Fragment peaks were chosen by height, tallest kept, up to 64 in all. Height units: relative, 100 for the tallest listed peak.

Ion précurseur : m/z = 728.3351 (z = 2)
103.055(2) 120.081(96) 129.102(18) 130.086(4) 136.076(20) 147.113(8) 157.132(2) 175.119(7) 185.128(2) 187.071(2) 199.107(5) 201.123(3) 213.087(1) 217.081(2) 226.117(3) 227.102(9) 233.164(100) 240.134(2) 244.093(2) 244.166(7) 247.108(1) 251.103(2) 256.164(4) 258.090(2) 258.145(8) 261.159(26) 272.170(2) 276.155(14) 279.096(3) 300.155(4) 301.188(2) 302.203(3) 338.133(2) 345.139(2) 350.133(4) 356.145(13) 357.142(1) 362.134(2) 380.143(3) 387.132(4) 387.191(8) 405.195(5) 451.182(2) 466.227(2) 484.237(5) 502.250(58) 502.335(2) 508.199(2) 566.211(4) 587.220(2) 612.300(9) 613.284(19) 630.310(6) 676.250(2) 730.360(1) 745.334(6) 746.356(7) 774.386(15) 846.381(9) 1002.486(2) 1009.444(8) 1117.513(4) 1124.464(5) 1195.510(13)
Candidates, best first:
1. FIADYTDQPEEK (firm)
Molecular formula: C65H94N14O24 | Theoretical neutral mass: 1454.6565 Da | Error: -0.6 ppm | Intensity explained: 85% | Organism: Phaeodactylum tricornutum | Order taken from the database: F1-I2
Labelled peaks:
103.055(2)(?) 120.081(96)(imm F) 129.102(18)(y1-H2O) 130.086(4)(y1-NH3) 136.076(20)(imm Y) 147.113(8)(y1) 157.132(2)(int. IA-CO) 175.119(7)(?) 185.128(2)(int. IA) 187.071(2)(int. AD) 199.107(5)(int. PE-CO) 201.123(3)(?) 213.087(1)(?) 217.081(2)(int. TD) 226.117(3)(int. QP) 227.102(9)(int. PE) 233.164(100)(a2) 240.134(2)(?) 244.093(2)(int. DQ) 244.166(7)(?) 247.108(1)(?) 251.103(2)(int. DY-CO) 256.164(4)(?) 258.090(2)(?) 258.145(8)(y2-H2O) 261.159(26)(b2) 272.170(2)(?) 276.155(14)(y2) 279.096(3)(int. DY) 300.155(4)(int. IAD) 301.188(2)(?) 302.203(3)(?) 338.133(2)(int. PEE-H2O) 345.139(2)(int. TDQ) 350.133(4)(int. ADY) 356.145(13)(int. PEE) 357.142(1)(?) 362.134(2)(int. DYT-H2O) 380.143(3)(int. DYT) 387.132(4)(?) 387.191(8)(?) 405.195(5)(y3) 451.182(2)(int. ADYT) 466.227(2)(?) 484.237(5)(y4-H2O) 502.250(58)(y4) 502.335(2)(?) 508.199(2)(int. YTDQ) 566.211(4)(?) 587.220(2)(?) 612.300(9)(y5-H2O) 613.284(19)(y5-NH3) 630.310(6)(y5) 676.250(2)(?) 730.360(1)(?) 745.334(6)(y6) 746.356(7)(?) 774.386(15)(?) 846.381(9)(y7) 1002.486(2)(?) 1009.444(8)(y8) 1117.513(4)(?) 1124.464(5)(y9) 1195.510(13)(y10)

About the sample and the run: Sampled organism(s): Phaeodactylum tricornutum. The protein sample was treated with trypsin for digestion. How were the spectra acquired? On Q Exactive HF, using HCD.